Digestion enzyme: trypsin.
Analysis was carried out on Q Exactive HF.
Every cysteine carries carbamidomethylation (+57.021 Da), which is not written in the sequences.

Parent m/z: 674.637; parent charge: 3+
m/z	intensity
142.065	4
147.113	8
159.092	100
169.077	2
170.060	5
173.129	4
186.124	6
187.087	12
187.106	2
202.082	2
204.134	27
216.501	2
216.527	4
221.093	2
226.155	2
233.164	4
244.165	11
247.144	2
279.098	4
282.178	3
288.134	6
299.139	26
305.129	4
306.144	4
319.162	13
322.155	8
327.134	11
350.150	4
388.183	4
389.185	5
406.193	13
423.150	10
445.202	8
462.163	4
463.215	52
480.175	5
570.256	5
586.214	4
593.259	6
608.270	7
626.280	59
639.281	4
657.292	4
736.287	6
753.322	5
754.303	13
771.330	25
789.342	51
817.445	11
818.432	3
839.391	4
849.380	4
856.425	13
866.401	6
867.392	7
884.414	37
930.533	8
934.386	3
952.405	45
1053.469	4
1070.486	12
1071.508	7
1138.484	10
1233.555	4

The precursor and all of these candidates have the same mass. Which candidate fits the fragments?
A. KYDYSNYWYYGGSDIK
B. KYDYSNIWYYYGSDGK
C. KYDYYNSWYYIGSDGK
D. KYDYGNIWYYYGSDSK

Answer: B
The b and y ion matches total 6 for A, 15 for B, 7 for C and 2 for D.

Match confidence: 99%
Identified fragments: y1 at 147.113, imm W at 159.092, y2-H2O at 186.124, y2-NH3 at 187.106, SN internal at 202.082, y2 at 204.134, YG internal at 221.093, YD internal at 279.098, YY-CO internal at 299.139, y6-NH3^2+ at 305.129, y3 at 319.162, WY-CO internal at 322.155, YY internal at 327.134, WY internal at 350.150, y4-H2O at 388.183, b3-H2O at 389.185, y4 at 406.193, YGSD internal at 423.150, y5-H2O at 445.202, y5 at 463.215, DYSN internal at 480.175, b4 at 570.256, y6-H2O at 608.270, y6 at 626.280, b5-H2O at 639.281, b5 at 657.292, b6-H2O at 753.322, b6-NH3 at 754.303, b6 at 771.330, y7 at 789.342, a7 at 856.425, b7-H2O at 866.401, b7-NH3 at 867.392, b7 at 884.414, y8-H2O at 934.386, y8 at 952.405, b8-NH3 at 1053.469, b8 at 1070.486, y9 at 1138.484, b9 at 1233.555